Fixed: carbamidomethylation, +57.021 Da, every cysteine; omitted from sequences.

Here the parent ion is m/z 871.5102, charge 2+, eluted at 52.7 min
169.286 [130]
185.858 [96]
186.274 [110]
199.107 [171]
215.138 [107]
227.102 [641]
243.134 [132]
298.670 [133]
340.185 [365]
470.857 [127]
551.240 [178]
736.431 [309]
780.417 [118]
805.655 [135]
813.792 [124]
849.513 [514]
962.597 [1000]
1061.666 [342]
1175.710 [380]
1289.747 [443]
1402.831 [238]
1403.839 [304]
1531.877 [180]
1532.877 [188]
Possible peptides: {"IPELNNVIITFLTAR[Dimethyl]": "favoured, 80%"}
Precursor neutral mass: 1741.006 Da
Assignments:
736.431	y6+
849.513	y7+
962.597	y8+
1061.666	y9+
1175.710	y10+
1289.747	y11+
1402.831	y12+
1531.877	y13+
340.185	b3+
780.417	b7+
199.107	internal-PE-CO
215.138	internal-IT
227.102	internal-PE
243.134	internal-EL
1403.839	y12+ M+1
1532.877	y13+ M+1

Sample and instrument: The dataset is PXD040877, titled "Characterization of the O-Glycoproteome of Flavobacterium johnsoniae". The origin of the sample is Flavobacterium johnsoniae UW101. Conditions of this sample: strain: UW101; material: soluble fraction; extract: SDS-PAGE gel bands, trypsin digest. Proteolysis: trypsin. The instrument in this experiment was Orbitrap Fusion Lumos.